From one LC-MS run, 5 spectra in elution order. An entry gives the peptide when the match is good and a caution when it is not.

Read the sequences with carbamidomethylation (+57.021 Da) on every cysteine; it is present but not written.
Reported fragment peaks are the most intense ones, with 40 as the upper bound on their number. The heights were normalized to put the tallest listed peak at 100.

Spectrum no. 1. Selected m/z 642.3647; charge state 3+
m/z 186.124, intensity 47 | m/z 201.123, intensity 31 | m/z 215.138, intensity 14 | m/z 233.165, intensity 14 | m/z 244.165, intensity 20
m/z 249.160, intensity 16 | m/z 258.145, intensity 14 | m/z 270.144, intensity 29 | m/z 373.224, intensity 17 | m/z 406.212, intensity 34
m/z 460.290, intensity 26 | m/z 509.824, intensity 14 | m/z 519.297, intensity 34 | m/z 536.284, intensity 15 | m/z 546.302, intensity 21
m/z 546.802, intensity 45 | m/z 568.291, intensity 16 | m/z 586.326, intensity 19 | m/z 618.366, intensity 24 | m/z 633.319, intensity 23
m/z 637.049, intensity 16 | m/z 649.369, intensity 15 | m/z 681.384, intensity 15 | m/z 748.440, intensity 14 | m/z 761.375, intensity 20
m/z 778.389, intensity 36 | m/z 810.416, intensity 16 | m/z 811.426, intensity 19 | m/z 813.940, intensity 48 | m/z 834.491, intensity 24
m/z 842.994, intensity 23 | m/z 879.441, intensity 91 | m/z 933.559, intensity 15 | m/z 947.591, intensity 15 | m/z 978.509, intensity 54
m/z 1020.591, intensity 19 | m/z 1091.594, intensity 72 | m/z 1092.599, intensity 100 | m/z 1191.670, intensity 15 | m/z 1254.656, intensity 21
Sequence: LGKPFKYIVTCVIMQK, probability 0.99
Bond coverage: 9 of 15; Taxon: Homo sapiens; Residues whose order the peaks leave open: L1-K3, P4-K6, M14-K16
Fragment matches:
int GK 186.124
int VT 201.123
y2-NH3 258.145
int KPF 373.224
y3 406.212
y4 519.297
int PFKY 536.284
y9(2+) 546.302
y5 618.366
int PFKYI 649.369
int PFKYIV 748.440
y6-NH3 761.375
y6 778.389
y13(2+) 813.940
b7 834.491
y7 879.441
y8 978.509
y9 1091.594
y10 1254.656

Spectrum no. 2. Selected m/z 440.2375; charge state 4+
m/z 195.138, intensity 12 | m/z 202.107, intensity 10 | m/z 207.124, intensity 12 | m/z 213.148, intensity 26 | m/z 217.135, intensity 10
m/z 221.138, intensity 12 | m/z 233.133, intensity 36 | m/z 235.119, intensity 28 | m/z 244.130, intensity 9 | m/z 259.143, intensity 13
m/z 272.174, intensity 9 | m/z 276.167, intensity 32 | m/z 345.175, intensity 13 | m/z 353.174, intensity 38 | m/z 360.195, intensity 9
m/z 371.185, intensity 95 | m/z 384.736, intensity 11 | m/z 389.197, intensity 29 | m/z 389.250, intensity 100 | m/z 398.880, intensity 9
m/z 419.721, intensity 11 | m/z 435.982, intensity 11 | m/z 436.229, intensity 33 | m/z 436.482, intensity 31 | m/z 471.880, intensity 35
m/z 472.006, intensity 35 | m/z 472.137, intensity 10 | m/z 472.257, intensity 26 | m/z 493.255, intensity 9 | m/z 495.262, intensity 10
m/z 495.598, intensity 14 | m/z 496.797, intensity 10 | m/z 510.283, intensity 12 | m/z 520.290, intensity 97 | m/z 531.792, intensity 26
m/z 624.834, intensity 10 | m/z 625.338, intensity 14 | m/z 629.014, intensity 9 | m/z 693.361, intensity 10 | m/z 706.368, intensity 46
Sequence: KFPHWLDKWMLTR, probability 0.99
Bond coverage: 7 of 12; Residues whose order the peaks leave open: K1-F2, L6-K8, L11-R13
Fragment matches:
b2-NH3 259.143
b2 276.167
y5-NH3(2+) 345.175
y3 389.250
precursor-NH3(4+) 435.982
b4-NH3 493.255
b4 510.283
y4 520.290
y8(2+) 531.792
y9(2+) 624.834
y9(2+)+i 625.338
y10(2+) 693.361
y5 706.368

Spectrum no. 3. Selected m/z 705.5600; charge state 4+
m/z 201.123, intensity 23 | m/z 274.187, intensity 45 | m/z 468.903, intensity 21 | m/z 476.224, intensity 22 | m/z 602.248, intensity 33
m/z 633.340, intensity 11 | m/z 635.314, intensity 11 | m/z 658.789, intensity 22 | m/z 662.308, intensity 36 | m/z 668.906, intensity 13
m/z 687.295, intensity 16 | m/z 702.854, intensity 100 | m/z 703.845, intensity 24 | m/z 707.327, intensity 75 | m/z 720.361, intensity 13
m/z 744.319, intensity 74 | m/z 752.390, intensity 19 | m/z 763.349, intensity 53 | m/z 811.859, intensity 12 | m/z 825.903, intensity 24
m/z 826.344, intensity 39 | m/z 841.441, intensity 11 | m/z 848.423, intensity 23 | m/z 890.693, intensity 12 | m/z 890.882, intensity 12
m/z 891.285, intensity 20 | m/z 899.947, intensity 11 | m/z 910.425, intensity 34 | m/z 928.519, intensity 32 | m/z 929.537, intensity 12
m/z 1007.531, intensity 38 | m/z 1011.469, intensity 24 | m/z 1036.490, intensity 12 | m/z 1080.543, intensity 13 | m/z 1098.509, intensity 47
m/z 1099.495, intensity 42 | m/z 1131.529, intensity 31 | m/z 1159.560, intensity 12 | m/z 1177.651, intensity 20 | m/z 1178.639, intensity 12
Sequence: HHDFHHMNFIGNYASTFTWWDR, probability 0.90
Bond coverage: 10 of 21; Taxon: Homo sapiens; Residues whose order the peaks leave open: H1-F9, Y13-A14, W20-R22
Fragment matches:
y3 476.224
b9(2+) 602.248
b10(2+) 658.789
y4 662.308
b11(2+) 687.295
b12(2+) 744.319
y5 763.349
y6 910.425
y7 1011.469
y8 1098.509

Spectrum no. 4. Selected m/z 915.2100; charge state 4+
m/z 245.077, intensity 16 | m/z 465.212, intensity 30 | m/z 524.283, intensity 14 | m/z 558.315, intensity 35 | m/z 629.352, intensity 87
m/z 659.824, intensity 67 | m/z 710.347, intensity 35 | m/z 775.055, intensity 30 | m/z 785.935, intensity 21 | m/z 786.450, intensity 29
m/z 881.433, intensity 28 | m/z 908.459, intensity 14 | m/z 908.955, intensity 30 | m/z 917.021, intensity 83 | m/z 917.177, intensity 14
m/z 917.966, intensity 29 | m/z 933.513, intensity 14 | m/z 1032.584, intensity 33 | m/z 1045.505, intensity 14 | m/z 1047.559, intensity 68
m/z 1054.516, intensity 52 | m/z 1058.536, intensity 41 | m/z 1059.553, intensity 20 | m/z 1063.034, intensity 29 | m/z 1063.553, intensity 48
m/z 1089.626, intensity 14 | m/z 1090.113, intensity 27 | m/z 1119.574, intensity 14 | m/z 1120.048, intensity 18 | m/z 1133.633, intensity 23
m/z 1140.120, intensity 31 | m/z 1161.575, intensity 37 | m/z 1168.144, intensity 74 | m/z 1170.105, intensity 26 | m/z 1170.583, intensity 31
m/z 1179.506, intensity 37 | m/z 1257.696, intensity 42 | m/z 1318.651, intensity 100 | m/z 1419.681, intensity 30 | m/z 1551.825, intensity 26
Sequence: Q[Deamidated]TPLTCSGHTRPVVDLAFSGITPYGYFLISACK, probability 0.55
Fragment matches:
y4 465.212
y11(2+) 659.824
y12(2+) 710.347
b17-H2O(2+) 908.955
b17(2+) 917.966
b20-H2O(2+) 1054.516
y9 1058.536
b21(2+) 1120.048
b22-H2O(2+) 1161.575
b22(2+) 1170.583
y11 1318.651
y12 1419.681

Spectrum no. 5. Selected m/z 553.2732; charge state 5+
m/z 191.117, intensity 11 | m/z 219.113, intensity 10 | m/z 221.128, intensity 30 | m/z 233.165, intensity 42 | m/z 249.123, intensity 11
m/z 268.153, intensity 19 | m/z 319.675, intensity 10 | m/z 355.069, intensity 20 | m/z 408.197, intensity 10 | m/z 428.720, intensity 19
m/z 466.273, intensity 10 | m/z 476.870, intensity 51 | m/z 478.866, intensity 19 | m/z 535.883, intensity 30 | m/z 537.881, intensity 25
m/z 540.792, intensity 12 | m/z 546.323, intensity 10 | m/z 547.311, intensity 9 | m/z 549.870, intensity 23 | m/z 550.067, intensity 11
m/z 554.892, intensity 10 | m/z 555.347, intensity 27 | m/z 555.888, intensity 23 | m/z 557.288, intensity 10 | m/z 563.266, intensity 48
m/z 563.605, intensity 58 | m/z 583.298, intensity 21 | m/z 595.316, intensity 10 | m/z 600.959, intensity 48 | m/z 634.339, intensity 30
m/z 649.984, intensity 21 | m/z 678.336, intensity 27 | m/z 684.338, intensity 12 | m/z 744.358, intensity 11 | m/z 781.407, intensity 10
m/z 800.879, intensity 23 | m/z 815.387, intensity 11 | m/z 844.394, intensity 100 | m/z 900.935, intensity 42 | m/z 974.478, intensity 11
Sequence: KHSVMMTFLSNMLRDDGGFEYKR, probability 0.90
Bond coverage: 9 of 22; Taxon: Homo sapiens; Residues whose order the peaks leave open: K1-M5, M6-T7, N11-M12, L13-D16, G17-F19, Y21-R23
Fragment matches:
int TF-CO 221.128
int TF 249.123
b7(2+) 408.197
y7(2+) 428.720
y3 466.273
precursor-NH3(5+) 549.870
precursor-NH3(5+)+i 550.067
y14(3+) 563.266
y14(3+)+i 563.605
b5 583.298
y4 595.316
y15(3+) 600.959
y16(3+) 649.984
y11(2+) 678.336
y13(2+) 800.879
b7 815.387
y14(2+) 844.394
y15(2+) 900.935
y16(2+) 974.478

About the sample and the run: Sample origin: Homo sapiens. Cell lysates digested; phosphotyrosine peptides enriched by immunoprecipitation with anti-pTyr antibodies; single-shot label-free LC-MS/MS on a Q Exactive. Sample details: strain: U87 glioma cell line; genotype: EGFRvIII mutant; treatment: erlotinib; extract: phosphotyrosine immunoprecipitation. The proteins underwent trypsin digestion. The data were collected using HCD fragmentation.